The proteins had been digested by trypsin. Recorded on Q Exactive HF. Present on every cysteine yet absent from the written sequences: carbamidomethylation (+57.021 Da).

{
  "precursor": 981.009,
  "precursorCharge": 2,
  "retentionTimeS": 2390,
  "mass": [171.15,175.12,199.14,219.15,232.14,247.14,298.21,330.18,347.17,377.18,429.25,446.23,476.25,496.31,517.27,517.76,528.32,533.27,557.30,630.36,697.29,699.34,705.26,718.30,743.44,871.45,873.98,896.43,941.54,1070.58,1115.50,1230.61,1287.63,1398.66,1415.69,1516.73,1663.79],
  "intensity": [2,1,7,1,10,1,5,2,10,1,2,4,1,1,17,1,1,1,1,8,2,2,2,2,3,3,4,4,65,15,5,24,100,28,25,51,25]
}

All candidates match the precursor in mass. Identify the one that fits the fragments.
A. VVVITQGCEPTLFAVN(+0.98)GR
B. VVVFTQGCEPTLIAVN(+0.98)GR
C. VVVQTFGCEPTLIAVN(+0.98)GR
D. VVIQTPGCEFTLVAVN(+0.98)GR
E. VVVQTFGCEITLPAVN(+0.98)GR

B fits best.

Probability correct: 99%
Peak identities: {"171.15": "a2", "175.12": "y1", "199.14": "b2", "219.15": "internal-VF-28", "232.14": "y2", "247.14": "internal-VF", "298.21": "b3", "347.17": "y3", "377.18": "internal-FTQ", "446.23": "y4", "476.25": "internal-VFTQ", "496.31": "internal-PTLIA", "517.27": "y5", "528.32": "b5-18", "630.36": "y6", "699.34": "y13-18^2+", "743.44": "y7", "941.54": "y9", "1070.58": "y10", "1230.61": "y11", "1287.63": "y12", "1398.66": "y13-17", "1415.69": "y13", "1516.73": "y14", "1663.79": "y15"}